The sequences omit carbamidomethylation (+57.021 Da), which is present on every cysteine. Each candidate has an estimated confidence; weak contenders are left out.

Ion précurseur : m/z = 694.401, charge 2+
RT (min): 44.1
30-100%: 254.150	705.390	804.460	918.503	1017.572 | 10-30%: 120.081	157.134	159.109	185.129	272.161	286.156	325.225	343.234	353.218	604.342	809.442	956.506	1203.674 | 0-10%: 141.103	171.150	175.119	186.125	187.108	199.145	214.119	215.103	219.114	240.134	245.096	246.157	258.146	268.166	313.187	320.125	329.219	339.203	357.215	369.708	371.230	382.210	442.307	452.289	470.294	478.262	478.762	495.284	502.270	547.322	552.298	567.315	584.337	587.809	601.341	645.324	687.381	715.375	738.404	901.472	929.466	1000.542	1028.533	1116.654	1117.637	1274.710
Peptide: IASVVNVTGSTIAR
P(correct): 0.99
Share of listed intensity explained: 80% | Bonds covered: 11 of 13 | Source protein: Glutamine--fructose-6-phosphate aminotransferase [isomerizing] (glmS, Q577Y1) | Protein positions: 367-380 | Organism: Brucella abortus
Identified fragments: 157.134: a(2); 171.150: int VV-CO; 175.119: y(1); 185.129: b(2); 186.125: int VN-CO; 187.108: int SV; 199.145: int VV; 214.119: int VN; 240.134: int ASV-H2O; 246.157: y(2); 254.150: b(3)-H2O; 258.146: int ASV; 272.161: b(3); 313.187: int VVN; 343.234: a(4); 353.218: b(4)-H2O; 357.215: int ASVV; 371.230: b(4); 442.307: a(5); 452.289: b(5)-H2O; 470.294: b(5); 547.322: y(5); 567.315: b(6)-NH3; 584.337: b(6); 604.342: y(6); 687.381: y(7)-H2O; 705.390: y(7); 804.460: y(8); 901.472: y(9)-NH3; 918.503: y(9); 1000.542: y(10)-NH3; 1017.572: y(10); 1203.674: y(12); 1274.710: y(13)

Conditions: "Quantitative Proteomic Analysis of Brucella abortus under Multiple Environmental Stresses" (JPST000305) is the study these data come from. In terms of species, the sample is from Brucella abortus. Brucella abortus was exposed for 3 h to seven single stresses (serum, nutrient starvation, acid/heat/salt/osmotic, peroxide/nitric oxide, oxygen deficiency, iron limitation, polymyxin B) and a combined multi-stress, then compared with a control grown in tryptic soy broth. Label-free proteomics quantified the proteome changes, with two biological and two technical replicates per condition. Sample conditions: strain: 104-M; material: cells. Proteolytic enzyme: trypsin. Instrument = Q Exactive.